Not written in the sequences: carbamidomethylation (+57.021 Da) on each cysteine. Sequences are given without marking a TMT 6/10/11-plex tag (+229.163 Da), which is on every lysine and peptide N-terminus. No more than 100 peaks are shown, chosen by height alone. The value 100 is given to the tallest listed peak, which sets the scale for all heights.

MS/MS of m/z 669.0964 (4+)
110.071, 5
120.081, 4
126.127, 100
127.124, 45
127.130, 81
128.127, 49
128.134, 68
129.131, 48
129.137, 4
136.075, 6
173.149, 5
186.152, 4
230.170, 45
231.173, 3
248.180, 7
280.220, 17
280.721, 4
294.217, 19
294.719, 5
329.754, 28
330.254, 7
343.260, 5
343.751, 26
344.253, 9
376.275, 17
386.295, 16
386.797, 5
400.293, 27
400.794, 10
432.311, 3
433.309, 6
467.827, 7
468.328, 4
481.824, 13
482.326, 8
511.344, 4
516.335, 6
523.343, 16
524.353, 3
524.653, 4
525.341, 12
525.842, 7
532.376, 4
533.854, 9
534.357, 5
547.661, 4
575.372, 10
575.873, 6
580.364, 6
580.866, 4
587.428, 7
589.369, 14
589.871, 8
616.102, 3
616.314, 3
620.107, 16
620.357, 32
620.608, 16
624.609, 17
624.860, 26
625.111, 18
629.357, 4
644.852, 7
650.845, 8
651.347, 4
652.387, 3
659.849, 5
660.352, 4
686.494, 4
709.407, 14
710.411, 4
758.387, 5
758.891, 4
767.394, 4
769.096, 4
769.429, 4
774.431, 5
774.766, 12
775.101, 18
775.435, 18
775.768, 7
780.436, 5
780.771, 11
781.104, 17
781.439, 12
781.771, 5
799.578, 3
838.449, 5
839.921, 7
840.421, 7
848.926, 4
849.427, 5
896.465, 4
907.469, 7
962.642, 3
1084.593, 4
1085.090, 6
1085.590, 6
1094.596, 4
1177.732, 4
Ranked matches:
1. KVIYSQPS(ph)ARS(ph)EGEFK 90%
2. KVIYS(ph)QPSARS(ph)EGEFK 5%
The site of the modification is ambiguous.
Modified residues: phosphorylation on S8 and phosphorylation on S11; Mass error: -0.7 ppm; Share of listed intensity explained: 58%; Backbone bonds with an ion: 11 of 15; Protein match: Junctional adhesion molecule A (F11R, Q9Y624); Taxon: Homo sapiens; Observed mass: 2672.356 Da; Order not fixed by the main ion series: P7-S11
Fragment assignments (first sequence):
immonium F	120.081
tag reporter	126.127
tag reporter	127.124
tag reporter	127.130
tag reporter	128.127
tag reporter	128.134
tag reporter	129.131
tag reporter	129.137
immonium Y	136.075
intact tag	230.170
intact tag isotope	231.173
b1++	294.217
b1++ isotope	294.719
b2++	343.751
b2++ isotope	344.253
y1	376.275
b3++	400.293
b3++ isotope	400.794
b4++	481.824
b4++ isotope	482.326
b5-H2O++	516.335
y2	523.343
b5++	525.341
b5++ isotope	525.842
b6-H2O++	580.364
b6-H2O++ isotope	580.866
b1	587.428
b6++	589.369
b6++ isotope	589.871
y3	652.387
b2	686.494
y4	709.407
y4 isotope	710.411
b3	799.578
y5	838.449
y6-H3PO4	907.469
b4	962.642
b6	1177.732

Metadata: Derived from Homo sapiens. Conditions of this sample: strain: HuCCT1; material: biliary tract cancer cells; extract: IMAC phosphopeptide enrichment. Digested with trypsin. Measured on Q Exactive.